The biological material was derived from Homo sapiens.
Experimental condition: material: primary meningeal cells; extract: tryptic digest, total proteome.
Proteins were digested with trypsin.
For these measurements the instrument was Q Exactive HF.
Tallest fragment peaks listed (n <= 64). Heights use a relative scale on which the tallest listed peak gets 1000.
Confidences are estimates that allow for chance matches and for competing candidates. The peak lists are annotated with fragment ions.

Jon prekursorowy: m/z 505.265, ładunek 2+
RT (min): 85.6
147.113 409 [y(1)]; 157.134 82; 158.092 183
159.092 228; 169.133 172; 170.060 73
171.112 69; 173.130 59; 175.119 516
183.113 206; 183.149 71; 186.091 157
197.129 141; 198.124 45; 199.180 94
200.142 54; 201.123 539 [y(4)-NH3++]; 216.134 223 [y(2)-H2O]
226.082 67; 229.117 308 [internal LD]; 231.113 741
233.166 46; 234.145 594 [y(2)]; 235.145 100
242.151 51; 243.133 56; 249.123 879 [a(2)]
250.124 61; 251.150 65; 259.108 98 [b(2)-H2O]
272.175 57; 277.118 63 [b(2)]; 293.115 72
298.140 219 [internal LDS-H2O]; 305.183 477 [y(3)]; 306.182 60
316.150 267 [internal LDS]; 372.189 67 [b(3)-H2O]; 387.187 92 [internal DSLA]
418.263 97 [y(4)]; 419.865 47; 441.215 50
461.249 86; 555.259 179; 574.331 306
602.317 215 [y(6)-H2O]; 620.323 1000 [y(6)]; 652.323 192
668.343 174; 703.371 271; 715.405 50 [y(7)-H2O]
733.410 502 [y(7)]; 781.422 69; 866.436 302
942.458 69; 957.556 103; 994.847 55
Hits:
  EFLDSLASK | confident
Modifications: none
Theoretical neutral mass: 1008.5128 Da
Explained intensity: 53%
Bonds covered: 6 of 8
From protein: Transcriptional regulator QRICH1 (QRICH1, Q2TAL8)
Organism: Homo sapiens
Residues whose order the peaks leave open: E1-F2, D4-S5